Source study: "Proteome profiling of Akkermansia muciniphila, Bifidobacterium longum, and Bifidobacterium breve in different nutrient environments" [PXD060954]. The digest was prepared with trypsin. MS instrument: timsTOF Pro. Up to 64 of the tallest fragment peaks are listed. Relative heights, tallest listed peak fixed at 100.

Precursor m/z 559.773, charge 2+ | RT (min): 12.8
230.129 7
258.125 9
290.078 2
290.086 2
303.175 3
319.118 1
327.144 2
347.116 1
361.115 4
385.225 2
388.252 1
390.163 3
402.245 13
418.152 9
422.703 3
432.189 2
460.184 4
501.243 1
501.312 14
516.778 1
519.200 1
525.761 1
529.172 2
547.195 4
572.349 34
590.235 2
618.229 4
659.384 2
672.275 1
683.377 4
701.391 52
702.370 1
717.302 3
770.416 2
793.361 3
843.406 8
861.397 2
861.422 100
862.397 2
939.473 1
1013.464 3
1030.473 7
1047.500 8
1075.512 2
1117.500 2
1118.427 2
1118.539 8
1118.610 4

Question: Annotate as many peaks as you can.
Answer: 230.129 [a2], 258.125 [b2], 290.078 [int C(+57.02)E], 303.175 [y2], 319.118 [int WC(+57.02)-CO], 347.116 [int WC(+57.02)], 361.115 [int C(+57.02)EA], 402.245 [y3], 418.152 [b3], 422.703 [y7-NH3²⁺], 460.184 [int C(+57.02)EAV], 501.312 [y4], 519.200 [a4], 547.195 [b4], 572.349 [y5], 590.235 [a5], 618.229 [b5], 683.377 [y6-H2O], 701.391 [y6], 717.302 [b6], 843.406 [y7-H2O], 861.422 [y7], 1030.473 [y8-NH3], 1047.500 [y8], 1118.539 [precursor]

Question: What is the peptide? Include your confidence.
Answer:
- AWC(+57.02)EAVVQR (confident, 99%)

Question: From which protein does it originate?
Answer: Verru_Chthon cassette protein A (Amuc_0172, B2ULX2), residues 1237 to 1245 (other genes whose proteins hold it: 1).